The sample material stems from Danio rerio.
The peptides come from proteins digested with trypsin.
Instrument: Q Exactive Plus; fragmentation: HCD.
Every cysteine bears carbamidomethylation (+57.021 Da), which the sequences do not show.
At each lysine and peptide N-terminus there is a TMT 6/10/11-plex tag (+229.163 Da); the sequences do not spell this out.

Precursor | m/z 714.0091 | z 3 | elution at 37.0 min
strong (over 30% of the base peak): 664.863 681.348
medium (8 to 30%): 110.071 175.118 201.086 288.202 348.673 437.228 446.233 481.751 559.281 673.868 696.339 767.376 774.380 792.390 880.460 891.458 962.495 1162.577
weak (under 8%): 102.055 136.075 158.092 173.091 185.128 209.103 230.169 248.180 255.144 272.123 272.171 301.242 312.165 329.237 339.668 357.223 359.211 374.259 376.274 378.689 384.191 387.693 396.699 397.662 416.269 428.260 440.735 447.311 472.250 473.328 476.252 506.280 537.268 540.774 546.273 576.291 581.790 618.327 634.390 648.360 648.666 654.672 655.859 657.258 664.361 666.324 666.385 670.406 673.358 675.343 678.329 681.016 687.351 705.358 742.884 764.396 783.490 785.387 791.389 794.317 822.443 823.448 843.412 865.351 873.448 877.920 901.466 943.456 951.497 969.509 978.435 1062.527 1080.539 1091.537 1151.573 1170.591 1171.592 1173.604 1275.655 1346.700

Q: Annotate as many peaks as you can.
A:
y1 +R	175.118
y2 +L	288.202
y5 +SDS(+79.97)	657.258
y6 +H	794.317
y6++	397.662
y7 +A	865.351
y8 +L	978.435
b1 +V	329.237
b2 +S	416.269
b4 +SD	618.327
b5 +S	705.358
b6 +S	792.390
b7 +V	891.458
b8 +A	962.495
b9 +E	1091.537
b10 +A	1162.577
b11 +L	1275.655
b12 +A	1346.700
b15++ +HSD	843.412
y1-NH3	158.092
y3-H3PO4	357.223
y4-H3PO4	472.250
y5-H3PO4	559.281
y6-H3PO4	696.339
y6-H3PO4++	348.673
y7-H3PO4	767.376
y7-H3PO4++	384.191
y8-H3PO4	880.460
y8-H3PO4++	440.735
y9-H3PO4	951.497
y9-H3PO4++	476.252
y10-H3PO4	1080.539
y10-H3PO4++	540.774
y11-H3PO4	1151.573
y11-H3PO4++	576.291
b5-H2O	687.351
b6-H2O	774.380
b7-H2O	873.448
b16-H3PO4++	877.920
a1	301.242
a6	764.396
precursor-H3PO4+++	681.348
int(AE-CO)	173.091
int(AL)	185.128
int(AE)	201.086
int(AH)	209.103
int(AEA)	272.123
Imm-E	102.055
Imm-H	110.071
intact tag	230.169

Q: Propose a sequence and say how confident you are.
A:
1) VSSDSSVAEALAHSDS(+79.97)LR	98%

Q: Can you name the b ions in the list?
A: b1, b2, b4, b5, b6, b7, b8, b9, b10, b11, b12 and b15.

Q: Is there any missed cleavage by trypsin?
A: There are none.